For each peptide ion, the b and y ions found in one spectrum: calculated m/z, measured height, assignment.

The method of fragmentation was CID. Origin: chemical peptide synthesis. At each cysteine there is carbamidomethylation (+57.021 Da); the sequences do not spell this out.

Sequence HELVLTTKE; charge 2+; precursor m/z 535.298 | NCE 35
  803.49  100 = y7
  267.11  65 = b2
  592.35  58 = b5
  794.44  57 = b7
  479.26  53 = b4
  932.53  48 = y8
  693.39  43 = b6
  591.33  36 = y5
  690.40  33 = y6
  478.25  31 = y4
  276.16  27 = y2
  380.19  23 = b3
  377.20  21 = y3
  922.54  15 = b8
  239.63  13 = y4 2+
  461.77  10 = b8 2+
  240.13  4 = b4 2+
  296.17  3 = y5 2+
  397.72  3 = b7 2+
  402.25  1 = y7 2+

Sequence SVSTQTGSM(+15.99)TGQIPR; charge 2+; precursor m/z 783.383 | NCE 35
  1294.59  100 = b13
  272.17  66 = y2
  690.33  62 = y13 2+
  962.47  54 = y9
  1063.52  54 = y10
  385.26  37 = y3
  1181.51  35 = b12
  570.34  28 = y5
  671.38  24 = y6
  905.45  24 = y8
  646.82  20 = y12 2+
  818.42  16 = y7
  1191.58  11 = y11
  895.38  9 = b9
  996.43  9 = b10
  604.29  8 = b6
  513.31  7 = y4
  596.29  6 = y11 2+
  503.25  5 = b5
  375.19  4 = b4
  748.35  4 = b8
  1053.45  4 = b11
  661.32  3 = b7
  739.87  3 = y14 2+
  1379.66  3 = y13
  1391.65  3 = b14
  1292.63  2 = y12
  532.26  1 = y10 2+

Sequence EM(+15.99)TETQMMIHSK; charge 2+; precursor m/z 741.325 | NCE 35
  484.29  100 = y4
  975.48  80 = y8
  371.20  70 = y3
  615.33  50 = y5
  1205.57  50 = y10
  676.80  40 = y11 2+
  874.43  40 = y7
  1104.52  30 = y9
  1248.51  30 = b10
  234.14  20 = y2
  603.29  20 = y10 2+
  746.37  20 = y6
  998.36  20 = b8
  1111.45  20 = b9
  552.76  10 = y9 2+
  608.22  10 = b5

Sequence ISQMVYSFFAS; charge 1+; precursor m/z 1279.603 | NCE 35
  1174.56  100 = b10
  1103.52  64 = b9
  956.45  32 = b8
  722.35  12 = b6
  721.32  11 = y6
  809.39  7 = b7
  1079.49  5 = y9
  559.29  2 = b5
  951.43  1 = y8

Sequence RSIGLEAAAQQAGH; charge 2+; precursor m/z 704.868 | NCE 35
  1253.66  100 = b13
  1196.64  59 = b12
  682.33  47 = y7
  997.54  45 = b10
  869.48  43 = b9
  1125.60  43 = b11
  798.45  38 = b8
  656.37  35 = b6
  753.36  23 = y8
  611.29  22 = y6
  727.41  21 = b7
  284.14  15 = y3
  527.33  13 = b5
  213.10  10 = y2
  598.82  10 = b12 2+
  882.41  8 = y9
  499.27  7 = b10 2+
  1052.51  7 = y11
  412.19  6 = y4
  399.73  5 = b8 2+
  563.30  5 = b11 2+
  435.25  4 = b9 2+
  540.25  4 = y5
  1252.63  4 = y13
  357.22  3 = b3
  627.33  3 = b13 2+
  377.19  2 = y8 2+
  414.25  2 = b4
  995.49  2 = y10
  1165.60  2 = y12
  244.14  1 = b2
  364.21  1 = b7 2+

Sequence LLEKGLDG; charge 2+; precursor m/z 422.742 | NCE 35
  618.31  100 = y6
  227.18  34 = b2
  385.23  25 = b7 2+
  731.39  12 = y7
  654.42  8 = b6
  489.27  6 = y5
  191.07  4 = y2
  356.22  2 = b3
  769.45  2 = b7
  361.17  1 = y4
  366.20  1 = y7 2+

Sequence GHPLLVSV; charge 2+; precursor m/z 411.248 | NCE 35
  617.38  100 = b6
  205.12  70 = y2
  518.31  48 = b5
  352.71  36 = b7 2+
  304.19  22 = y3
  405.22  20 = b4
  704.41  17 = b7
  309.19  12 = b6 2+
  382.74  7 = y7 2+
  292.14  4 = b3
  118.09  3 = y1
  195.09  3 = b2
  530.35  3 = y5
  417.27  2 = y4
  259.66  1 = b5 2+

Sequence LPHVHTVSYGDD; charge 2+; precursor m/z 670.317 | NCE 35
  565.25  100 = y10 2+
  556.19  59 = y5
  603.80  54 = b11 2+
  784.45  32 = b7
  613.78  23 = y11 2+
  469.16  19 = y4
  871.48  19 = b8
  517.77  16 = b9 2+
  546.29  16 = b10 2+
  1034.54  14 = b9
  306.09  8 = y3
  584.33  8 = b5
  756.30  8 = y7
  893.36  7 = y8
  655.26  6 = y6
  992.43  6 = y9
  1129.49  6 = y10
  249.07  5 = y2
  685.38  5 = b6
  447.27  4 = b4
  1091.56  4 = b10
  348.20  3 = b3
  436.24  2 = b8 2+
  496.72  2 = y9 2+
  211.14  1 = b2

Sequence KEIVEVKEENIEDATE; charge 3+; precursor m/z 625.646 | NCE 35
  864.44  100 = b15 2+
  813.91  41 = b14 2+
  720.88  15 = b12 2+
  656.36  12 = b11 2+
  752.85  8 = y13 2+
  778.40  8 = b13 2+
  542.80  7 = b9 2+
  873.92  6 = y15 2+
  249.11  5 = y2
  564.21  5 = y5
  599.34  5 = b5
  698.41  4 = b6
  791.34  4 = y7
  435.17  2 = y4
  677.30  2 = y6
  809.40  2 = y14 2+
  470.30  1 = b4
  478.28  1 = b8 2+

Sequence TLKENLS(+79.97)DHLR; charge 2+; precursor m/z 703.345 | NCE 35
  425.26  100 = y3
  433.70  82 = b7 2+
  596.28  60 = y9 2+
  472.28  55 = b4
  981.43  37 = b8
  540.29  27 = y4
  934.41  27 = y7
  343.23  21 = b3
  586.32  21 = b5
  532.23  20 = y8 2+
  1231.57  16 = b10
  410.69  15 = y6 2+
  467.71  14 = y7 2+
  616.29  14 = b10 2+
  820.37  12 = y6
  288.20  11 = y2
  1063.46  10 = y8
  866.40  8 = b7
  1191.55  8 = y9
  559.75  7 = b9 2+
  215.14  6 = b2
  491.22  6 = b8 2+
  354.15  4 = y5 2+
  1118.49  4 = b9
  707.29  2 = y5
  293.66  1 = b5 2+